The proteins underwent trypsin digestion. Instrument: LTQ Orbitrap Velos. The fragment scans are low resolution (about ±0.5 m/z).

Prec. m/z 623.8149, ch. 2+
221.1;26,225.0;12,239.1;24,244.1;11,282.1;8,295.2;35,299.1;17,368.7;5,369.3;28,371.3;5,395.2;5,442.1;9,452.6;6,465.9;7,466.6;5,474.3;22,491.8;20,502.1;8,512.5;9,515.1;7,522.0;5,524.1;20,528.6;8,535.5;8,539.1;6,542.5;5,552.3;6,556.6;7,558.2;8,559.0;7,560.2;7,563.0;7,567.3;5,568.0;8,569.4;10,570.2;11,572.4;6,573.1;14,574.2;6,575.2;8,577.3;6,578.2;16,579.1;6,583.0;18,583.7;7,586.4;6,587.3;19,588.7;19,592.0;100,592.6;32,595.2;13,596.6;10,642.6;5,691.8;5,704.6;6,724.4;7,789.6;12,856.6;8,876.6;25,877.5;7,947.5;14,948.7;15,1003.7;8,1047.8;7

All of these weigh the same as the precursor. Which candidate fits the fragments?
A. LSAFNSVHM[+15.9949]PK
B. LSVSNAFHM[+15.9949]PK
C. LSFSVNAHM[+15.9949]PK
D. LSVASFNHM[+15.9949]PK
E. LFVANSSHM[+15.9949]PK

Selected: D, LSVASFNHM[+15.9949]PK. A count of matched b and y ions gives 7 for A, 10 for B, 7 for C, 14 for D and 6 for E.

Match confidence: confident, 99%
Fragment assignments: 244.1 = y2, 642.6 = y5, 789.6 = y6, 876.6 = y7, 947.5 = y8, 474.3 = y8++, 524.1 = y9++, 371.3 = b4, 856.6 = b8, 1003.7 = b9, 282.1 = b3-H2O, 877.5 = y7 isotope